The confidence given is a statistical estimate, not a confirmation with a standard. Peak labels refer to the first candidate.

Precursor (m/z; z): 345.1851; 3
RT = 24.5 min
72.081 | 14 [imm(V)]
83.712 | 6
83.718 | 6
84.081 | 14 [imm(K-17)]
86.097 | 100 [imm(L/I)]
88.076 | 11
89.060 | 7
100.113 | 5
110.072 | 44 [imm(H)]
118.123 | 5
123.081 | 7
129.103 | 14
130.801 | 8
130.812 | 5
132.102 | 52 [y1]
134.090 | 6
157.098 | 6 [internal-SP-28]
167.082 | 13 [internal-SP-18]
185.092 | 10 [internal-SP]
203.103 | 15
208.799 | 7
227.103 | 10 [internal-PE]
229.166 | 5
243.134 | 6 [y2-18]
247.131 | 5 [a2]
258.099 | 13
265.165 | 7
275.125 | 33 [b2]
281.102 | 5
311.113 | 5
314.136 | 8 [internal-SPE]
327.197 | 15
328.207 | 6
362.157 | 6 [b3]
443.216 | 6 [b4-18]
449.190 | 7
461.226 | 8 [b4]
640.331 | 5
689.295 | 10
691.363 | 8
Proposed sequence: HHSVKSPEL (almost certain)
Formula: C45H72N14O14; Share of listed intensity explained: 64%; Cleavages seen: 4 of 8; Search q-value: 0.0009; Source protein: Uncharacterized protein C9orf43 (C9orf43, Q8TAL5); Position in protein: 386-394; Protein's organism: Homo sapiens; Observed mass: 1032.533 Da; Order taken from the database: K5-E8

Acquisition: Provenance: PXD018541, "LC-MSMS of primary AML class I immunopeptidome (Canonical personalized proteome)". Origin (species): Homo sapiens. Conditions of this sample: material: leukemic blasts; clinical group: acute myeloid leukemia; extract: MHC class I peptides. A protease was not used on the sample before the peptides were measured. Mass spectrometer: Q Exactive HF.